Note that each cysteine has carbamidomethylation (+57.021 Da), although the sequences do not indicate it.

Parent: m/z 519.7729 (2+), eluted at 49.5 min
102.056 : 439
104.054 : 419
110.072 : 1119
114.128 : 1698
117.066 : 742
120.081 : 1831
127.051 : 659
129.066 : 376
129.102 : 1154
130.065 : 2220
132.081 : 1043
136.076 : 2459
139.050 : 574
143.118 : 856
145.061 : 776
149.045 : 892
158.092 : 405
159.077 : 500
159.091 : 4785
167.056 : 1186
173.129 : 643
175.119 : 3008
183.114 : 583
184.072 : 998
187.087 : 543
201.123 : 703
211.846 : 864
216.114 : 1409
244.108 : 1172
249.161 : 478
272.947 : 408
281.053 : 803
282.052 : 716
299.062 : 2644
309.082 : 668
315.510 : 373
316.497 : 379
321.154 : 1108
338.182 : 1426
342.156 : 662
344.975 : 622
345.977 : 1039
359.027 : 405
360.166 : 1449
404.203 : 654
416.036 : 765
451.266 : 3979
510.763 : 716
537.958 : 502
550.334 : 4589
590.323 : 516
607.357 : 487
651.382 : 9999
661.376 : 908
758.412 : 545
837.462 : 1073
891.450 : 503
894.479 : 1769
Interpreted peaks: 175.119 [y1], 338.182 [y2], 451.266 [y3], 550.334 [y4], 651.382 [y5], 837.462 [y6], 894.479 [y7], 145.061 [b2], 158.092 [y1-NH3], 321.154 [y2-NH3], 127.051 [b2-H2O], 184.072 [b3-H2O], 117.066 [a2], 510.763 [precursor-H2O++], 173.129 [internal TV-CO], 183.114 [internal TV-H2O], 201.123 [internal TV], 216.114 [internal GW-CO], 244.108 [internal GW], 136.076 [imm. Y], 159.091 [imm. W]
Possible peptides:
1. GSGWTVIYR, probability 99%
PTMs: none | Error: +1.7 ppm | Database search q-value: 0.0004 | Observed mass: 1037.531 Da

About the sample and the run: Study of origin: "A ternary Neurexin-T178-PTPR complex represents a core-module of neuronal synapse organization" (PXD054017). The study's record names Mus musculus and Rattus norvegicus. The proteins were cleaved with trypsin.